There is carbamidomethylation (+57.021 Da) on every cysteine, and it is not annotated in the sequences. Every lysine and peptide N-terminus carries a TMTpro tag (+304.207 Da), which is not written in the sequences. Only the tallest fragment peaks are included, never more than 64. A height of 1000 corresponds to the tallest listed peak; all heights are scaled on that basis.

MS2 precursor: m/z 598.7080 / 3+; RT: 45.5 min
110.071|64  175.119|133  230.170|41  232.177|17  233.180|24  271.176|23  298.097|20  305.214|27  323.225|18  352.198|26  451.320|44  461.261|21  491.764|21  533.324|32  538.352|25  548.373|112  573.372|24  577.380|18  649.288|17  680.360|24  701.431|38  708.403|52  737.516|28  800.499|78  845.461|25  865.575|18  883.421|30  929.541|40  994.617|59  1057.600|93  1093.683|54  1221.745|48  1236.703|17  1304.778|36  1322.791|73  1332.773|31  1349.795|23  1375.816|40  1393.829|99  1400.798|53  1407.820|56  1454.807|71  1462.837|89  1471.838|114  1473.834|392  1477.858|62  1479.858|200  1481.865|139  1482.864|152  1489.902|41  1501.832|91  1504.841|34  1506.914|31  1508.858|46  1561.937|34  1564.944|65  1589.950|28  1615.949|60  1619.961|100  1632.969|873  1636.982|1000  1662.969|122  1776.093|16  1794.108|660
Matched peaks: y1 = 175.119, y2-NH3 = 271.176, whole tag = 305.214, y5 = 573.372, y6 = 701.431, b1 = 737.516, y7 = 800.499, b2 = 865.575, y8 = 929.541, b3 = 994.617, y9 = 1057.600, b4 = 1093.683, b5 = 1221.745, b6-H2O = 1304.778, b6 = 1322.791, b7-H2O = 1375.816, b7 = 1393.829, b8 = 1506.914, p = 1794.108
Peptide matches:
* KQEVQTAILR, 99%
PTMs: only the fixed ones
Elemental formula: C67[13C]14H142N18[15N]4O22
Share of listed intensity explained: 26%
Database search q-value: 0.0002
Protein match: Protein phosphatase 1, regulatory subunit 13B (Ppp1r13b, A0ABK0LM46)
Protein positions: 322-331
Species: Rattus norvegicus
Order taken from the database: none

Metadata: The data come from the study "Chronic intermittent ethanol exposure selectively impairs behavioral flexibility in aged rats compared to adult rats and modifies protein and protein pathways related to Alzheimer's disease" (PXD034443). Sample from Rattus norvegicus. Experimental condition: material: hippocampus; time: aged (70 weeks old at start); tmt mix: ethanol gavage and water gavage rats; fraction: 10. Peptides were generated by digestion with trypsin. The instrument used was Q Exactive HF.